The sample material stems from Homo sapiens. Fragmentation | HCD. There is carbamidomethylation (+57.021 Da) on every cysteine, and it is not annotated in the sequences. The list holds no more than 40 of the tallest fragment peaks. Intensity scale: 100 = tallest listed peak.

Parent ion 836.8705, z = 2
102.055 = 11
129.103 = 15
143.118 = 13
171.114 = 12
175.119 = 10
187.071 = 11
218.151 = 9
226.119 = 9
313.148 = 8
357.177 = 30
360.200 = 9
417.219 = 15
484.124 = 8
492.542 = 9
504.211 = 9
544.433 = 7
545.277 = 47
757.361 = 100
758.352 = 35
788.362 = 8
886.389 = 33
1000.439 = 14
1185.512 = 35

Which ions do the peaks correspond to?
{"175.119": "y1", "360.200": "y3", "417.219": "y4", "545.277": "y5", "757.361": "y7", "886.389": "y8", "1000.439": "y9", "1185.512": "y11", "171.114": "b2", "357.177": "b4", "143.118": "a2", "187.071": "int. GE", "102.055": "immonium E"}

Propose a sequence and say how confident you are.
* VAGEMGQNEPDQGGQR	0.99

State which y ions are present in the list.
y1, y3, y4, y5, y7, y8, y9 and y11.

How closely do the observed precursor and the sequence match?
The m/z should be 836.8708 in theory, so the error is -0.4 ppm.

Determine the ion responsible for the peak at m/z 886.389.
That's y8 at m/z 886.389, in other words the last 8 residues (EPDQGGQR), charge 1+.

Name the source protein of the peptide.
3-hydroxyacyl-CoA dehydrogenase type-2 (HSD17B10, Q99714), residues 132 to 147.